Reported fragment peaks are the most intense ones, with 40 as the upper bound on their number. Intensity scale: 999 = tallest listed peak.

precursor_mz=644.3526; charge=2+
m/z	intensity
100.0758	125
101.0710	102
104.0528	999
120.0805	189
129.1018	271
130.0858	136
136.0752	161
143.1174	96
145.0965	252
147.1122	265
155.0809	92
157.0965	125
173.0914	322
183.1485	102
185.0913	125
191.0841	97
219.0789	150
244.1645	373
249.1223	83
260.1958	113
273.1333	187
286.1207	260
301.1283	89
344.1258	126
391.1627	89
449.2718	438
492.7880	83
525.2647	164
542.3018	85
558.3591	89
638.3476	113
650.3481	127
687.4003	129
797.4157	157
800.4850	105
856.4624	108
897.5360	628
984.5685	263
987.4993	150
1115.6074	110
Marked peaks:
104.05	imm M
129.10	y1-18
130.09	y1-17
145.10	a2
147.11	y1
155.08	b2-18
157.10	internal SP-28
173.09	b2
185.09	internal SP
191.08	internal MS-28
219.08	internal MS
260.20	y2
286.12	b3-18
391.16	b4
449.27	y8^2+
492.79	y9^2+
525.26	internal PLENA
558.36	y5
638.35	internal PLENAI
687.40	y6
800.49	y7
897.54	y8
984.57	y9
1115.61	y10
Hits:
- ATMSPLENAILK	99%
Mods: none; Formula: C56H98N14O18S; Mass error: +0.2 ppm; Bond coverage: 8 of 11; Taxon: Sparus aurata; Precursor neutral mass: 1286.691 Da; Residues the ladder does not order: A1-T2, N8-I10

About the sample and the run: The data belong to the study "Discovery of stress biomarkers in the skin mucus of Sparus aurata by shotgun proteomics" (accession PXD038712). The sample analysed here came from Sparus aurata. Conditions of this sample: material: skin mucus; treatment: hypoxia. For digestion, trypsin was used. Analysis was carried out on Q Exactive.